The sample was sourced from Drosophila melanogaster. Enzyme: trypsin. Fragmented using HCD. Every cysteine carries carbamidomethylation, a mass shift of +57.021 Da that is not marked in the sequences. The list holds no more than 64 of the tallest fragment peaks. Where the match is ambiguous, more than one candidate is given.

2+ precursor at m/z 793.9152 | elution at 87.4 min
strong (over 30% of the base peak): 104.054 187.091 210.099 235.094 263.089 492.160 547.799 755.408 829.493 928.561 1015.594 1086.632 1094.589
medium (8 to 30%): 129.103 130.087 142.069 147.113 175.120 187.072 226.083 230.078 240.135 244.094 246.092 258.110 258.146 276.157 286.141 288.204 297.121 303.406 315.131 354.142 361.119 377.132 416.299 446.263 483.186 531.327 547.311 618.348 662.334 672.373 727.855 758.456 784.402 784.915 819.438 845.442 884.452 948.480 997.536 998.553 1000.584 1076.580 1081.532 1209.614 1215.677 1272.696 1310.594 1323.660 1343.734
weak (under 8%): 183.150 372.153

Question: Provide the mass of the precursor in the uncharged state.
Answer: Applying (m/z − 1.00728) × 2 yields 1585.816 Da.

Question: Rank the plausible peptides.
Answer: ENAGEASVANLDKLR (very high, 99%)

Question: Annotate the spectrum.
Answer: 175.120 y(1), 226.083 b(2)-H2O, 240.135 internal ASV-H2O, 244.094 b(2), 258.110 internal AGE, 258.146 internal ASV, 288.204 y(2), 297.121 b(3)-H2O, 315.131 b(3), 354.142 b(4)-H2O, 372.153 b(4), 416.299 y(3), 483.186 b(5)-H2O, 531.327 y(4), 672.373 y(13)²⁺, 758.456 y(6), 784.915 precursor-H2O²⁺, 829.493 y(7), 928.561 y(8), 1015.594 y(9), 1086.632 y(10), 1215.677 y(11), 1272.696 y(12), 1343.734 y(13)
Probably mixed in: MMNDPLEHATGIEK [z=2] - 147.113 y(1), 263.089 b(2), 276.157 y(2), 377.132 b(3), 446.263 y(4), 492.160 b(4), 547.311 y(5), 618.348 y(6), 755.408 y(7), 884.452 y(8), 997.536 y(9), 1094.589 y(10), 1209.614 y(11), 1310.594 b(12), 1323.660 y(12)